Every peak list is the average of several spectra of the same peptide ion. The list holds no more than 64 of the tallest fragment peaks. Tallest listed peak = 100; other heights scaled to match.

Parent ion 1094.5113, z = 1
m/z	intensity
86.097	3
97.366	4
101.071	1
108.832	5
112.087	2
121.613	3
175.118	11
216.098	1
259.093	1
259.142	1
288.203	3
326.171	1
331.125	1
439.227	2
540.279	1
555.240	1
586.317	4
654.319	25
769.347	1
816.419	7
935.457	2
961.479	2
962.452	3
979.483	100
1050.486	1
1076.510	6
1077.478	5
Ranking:
1. DPLDNTYTR 0.99
Formula: C46H71N13O18
Calculated mass: 1093.5040 Da
Explained intensity: 81%
Stretches of unproven order: P2-L3, Y7-T8
Matched peaks: {"y1": 175.118, "y3": 439.227, "y4": 540.279, "y5": 654.319, "y6": 769.347, "y8": 979.483, "b3": 326.171, "b5": 555.240, "y8-18": 961.479, "y8-17": 962.452, "prec-17": 1077.478, "int NT": 216.098, "int DNT": 331.125, "Imm-L/I": 86.097, "Imm-R-17": 112.087}

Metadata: This sample is of Escherichia coli origin. Fragmentation was done with HCD.